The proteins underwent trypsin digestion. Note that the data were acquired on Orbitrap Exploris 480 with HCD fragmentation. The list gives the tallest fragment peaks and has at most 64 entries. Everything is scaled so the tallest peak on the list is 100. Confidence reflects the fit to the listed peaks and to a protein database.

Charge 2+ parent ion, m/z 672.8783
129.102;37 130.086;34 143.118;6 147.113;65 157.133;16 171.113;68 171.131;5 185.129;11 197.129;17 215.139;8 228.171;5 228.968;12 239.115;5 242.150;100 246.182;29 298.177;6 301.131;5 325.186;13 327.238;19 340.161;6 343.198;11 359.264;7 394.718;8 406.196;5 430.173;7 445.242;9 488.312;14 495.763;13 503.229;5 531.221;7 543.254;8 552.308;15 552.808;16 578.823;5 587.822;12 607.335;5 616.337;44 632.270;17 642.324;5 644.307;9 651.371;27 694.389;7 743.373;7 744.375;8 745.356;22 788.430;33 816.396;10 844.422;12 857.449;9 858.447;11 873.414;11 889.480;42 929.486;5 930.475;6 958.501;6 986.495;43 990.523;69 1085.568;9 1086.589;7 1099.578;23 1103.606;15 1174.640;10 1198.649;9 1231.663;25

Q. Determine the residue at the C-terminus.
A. Lysine (K).

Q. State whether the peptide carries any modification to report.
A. No modification to report.

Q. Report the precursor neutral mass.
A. That works out to 1343.742 Da: (m/z − 1.00728) × 2.

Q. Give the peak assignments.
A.
| m/z | ion |
|---|---|
| 129.102 | y1-H2O |
| 130.086 | y1-NH3 |
| 143.118 | a2 |
| 147.113 | y1 |
| 157.133 | int. AL-CO |
| 171.113 | b2 |
| 185.129 | int. AL |
| 197.129 | int. LT-H2O |
| 215.139 | int. LT |
| 228.171 | y2-H2O |
| 239.115 | int. TH |
| 242.150 | b3 |
| 246.182 | y2 |
| 301.131 | int. HY |
| 340.161 | int. TTH |
| 343.198 | int. GALT |
| 359.264 | y3 |
| 394.718 | y6^2+ |
| 406.196 | int. YEI |
| 430.173 | int. HYE |
| 445.242 | y7^2+ |
| 488.312 | y4 |
| 495.763 | y8^2+ |
| 531.221 | int. THYE |
| 543.254 | int. HYEI |
| 552.308 | y9^2+ |
| 552.808 | y9^2+ isotope |
| 578.823 | y10-H2O^2+ |
| 587.822 | y10^2+ |
| 607.335 | y11-H2O^2+ |
| 616.337 | y11^2+ |
| 651.371 | y5 |
| 694.389 | b7 |
| 788.430 | y6 |
| 857.449 | b8 |
| 889.480 | y7 |
| 958.501 | a9 |
| 986.495 | b9 |
| 990.523 | y8 |
| 1086.589 | y9-NH3 |
| 1099.578 | b10 |
| 1103.606 | y9 |
| 1174.640 | y10 |
| 1198.649 | b11 |
| 1231.663 | y11 |

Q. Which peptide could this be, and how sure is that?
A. IGALTTHYEIVK
Conf.: 99%
Lower-ranked matches: none found